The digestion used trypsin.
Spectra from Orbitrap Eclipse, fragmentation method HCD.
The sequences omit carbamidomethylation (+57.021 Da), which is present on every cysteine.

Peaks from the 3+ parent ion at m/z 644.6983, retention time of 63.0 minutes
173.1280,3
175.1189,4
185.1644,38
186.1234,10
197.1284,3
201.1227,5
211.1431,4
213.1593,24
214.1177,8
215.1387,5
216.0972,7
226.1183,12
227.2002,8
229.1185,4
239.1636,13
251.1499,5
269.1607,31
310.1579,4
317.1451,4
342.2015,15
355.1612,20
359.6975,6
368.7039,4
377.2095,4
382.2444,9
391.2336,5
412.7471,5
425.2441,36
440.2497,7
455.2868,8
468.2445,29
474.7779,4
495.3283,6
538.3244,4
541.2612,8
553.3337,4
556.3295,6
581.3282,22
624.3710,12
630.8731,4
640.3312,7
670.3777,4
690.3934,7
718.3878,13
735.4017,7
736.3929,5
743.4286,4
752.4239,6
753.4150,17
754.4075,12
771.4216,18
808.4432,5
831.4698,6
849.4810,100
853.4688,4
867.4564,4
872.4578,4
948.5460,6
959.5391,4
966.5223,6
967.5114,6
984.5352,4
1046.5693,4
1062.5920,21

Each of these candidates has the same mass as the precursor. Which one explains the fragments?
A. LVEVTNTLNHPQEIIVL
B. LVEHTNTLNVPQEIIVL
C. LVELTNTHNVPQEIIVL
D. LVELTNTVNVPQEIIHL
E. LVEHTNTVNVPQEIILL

D. Matching the b and y ions to the spectrum gives 6 for A, 2 for B, 7 for C, 18 for D and 2 for E.

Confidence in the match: confident, 99%
Peak identities:
y7	849.4810
a2	185.1644
y7^2+	425.2441
y2	269.1607
int. PQEI	468.2445
b2	213.1593
y10^2+	581.3282
y9	1062.5920
int. PQE	355.1612
b7	771.4216
b7-18	753.4150
b3	342.2015
int. PQEIIH	718.3878
int. PQ	226.1183
y5	624.3710
int. VN-28	186.1234
y3	382.2444
int. VN	214.1177
b4	455.2868
y6-17	735.4017
int. TN	216.0972
b5	556.3295
b9-17	967.5114
y4	495.3283
y8	948.5460
y7-18	831.4698
y6	752.4239
b9-18	966.5223
int. LT	215.1387
y2-18	251.1499
int. TV	201.1227
int. TNT	317.1451
b9	984.5352
y8^2+	474.7779
a7	743.4286
int. VE	229.1185
b6	670.3777
b5-18	538.3244
b8-17	853.4688
int. TV-28	173.1280
int. VP	197.1284